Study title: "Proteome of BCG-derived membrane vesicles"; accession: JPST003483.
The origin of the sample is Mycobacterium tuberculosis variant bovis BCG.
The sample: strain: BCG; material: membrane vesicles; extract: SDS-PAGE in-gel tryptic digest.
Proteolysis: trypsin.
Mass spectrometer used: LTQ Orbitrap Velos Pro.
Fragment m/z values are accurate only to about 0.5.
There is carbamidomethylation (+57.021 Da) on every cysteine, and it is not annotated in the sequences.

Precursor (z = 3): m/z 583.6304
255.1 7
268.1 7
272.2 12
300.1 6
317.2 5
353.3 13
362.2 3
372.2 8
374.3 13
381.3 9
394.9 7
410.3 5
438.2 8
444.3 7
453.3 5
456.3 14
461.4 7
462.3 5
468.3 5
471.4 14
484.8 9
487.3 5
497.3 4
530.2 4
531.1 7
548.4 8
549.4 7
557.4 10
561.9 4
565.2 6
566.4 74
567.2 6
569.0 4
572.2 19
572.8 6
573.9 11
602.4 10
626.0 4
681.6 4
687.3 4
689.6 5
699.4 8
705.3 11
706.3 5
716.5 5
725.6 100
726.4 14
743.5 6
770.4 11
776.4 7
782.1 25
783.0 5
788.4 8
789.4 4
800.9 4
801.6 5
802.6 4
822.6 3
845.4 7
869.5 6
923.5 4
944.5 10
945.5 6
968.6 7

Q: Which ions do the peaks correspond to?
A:
272.2 a2
300.1 b2
353.3 b3-H2O
444.3 y7++
471.4 a4
487.3 y4
557.4 y9++
602.4 y5
626.0 y10++
705.3 a6
725.6 y12++
770.4 y6-H2O
782.1 y13++
788.4 y6
789.4 y6 13C
944.5 b8-NH3
945.5 b8-NH3 13C

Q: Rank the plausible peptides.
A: WLAQHPEVWDDKPK (confidence 99%)

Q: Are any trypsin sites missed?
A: Zero missed sites.

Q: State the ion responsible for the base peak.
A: m/z 725.6: y12++, the last 12 residues (AQHPEVWDDKPK), charge 2+.

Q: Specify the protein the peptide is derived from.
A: CDP-diacylglycerol--serine O-phosphatidyltransferase (pssA, P9WPG1), residues 242 to 255.

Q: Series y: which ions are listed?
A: y4, y5, y6, y7, y9, y10, y12 and y13.